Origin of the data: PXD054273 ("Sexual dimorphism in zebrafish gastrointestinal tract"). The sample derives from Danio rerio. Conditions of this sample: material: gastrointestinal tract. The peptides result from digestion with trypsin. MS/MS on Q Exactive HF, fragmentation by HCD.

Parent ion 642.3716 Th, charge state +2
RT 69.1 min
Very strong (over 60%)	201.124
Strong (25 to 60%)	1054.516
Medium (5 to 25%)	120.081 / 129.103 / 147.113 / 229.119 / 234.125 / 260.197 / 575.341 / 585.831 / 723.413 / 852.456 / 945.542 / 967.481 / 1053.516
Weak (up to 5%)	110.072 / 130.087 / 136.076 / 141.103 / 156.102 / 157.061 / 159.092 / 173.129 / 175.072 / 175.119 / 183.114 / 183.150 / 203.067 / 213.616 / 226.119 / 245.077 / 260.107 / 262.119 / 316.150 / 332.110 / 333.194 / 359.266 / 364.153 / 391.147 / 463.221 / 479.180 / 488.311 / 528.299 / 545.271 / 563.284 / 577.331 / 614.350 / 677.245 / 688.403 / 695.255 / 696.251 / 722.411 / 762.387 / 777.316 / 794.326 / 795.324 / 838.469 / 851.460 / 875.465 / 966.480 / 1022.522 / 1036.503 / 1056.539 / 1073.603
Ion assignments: y1-H2O at 129.103, y1-NH3 at 130.087, y1 at 147.113, imm W at 159.092, a2 at 183.150, y2 at 333.194, y9-H2O 2+ at 528.299, y10 2+ at 585.831, y5 at 688.403, b8 at 838.469, y8 at 945.542, y9 at 1073.603
Proposed peptides:
1. IPQGTVLEIWK 0.90
Elemental formula: C61H98N14O16
Precursor mass error: +0.1 ppm
Share of listed intensity explained: 15%
Protein: Beta-hexosaminidase (hexa, Q567F4)
Position in protein: 388-398
Organism: Danio rerio
Neutral mass: 1282.729 Da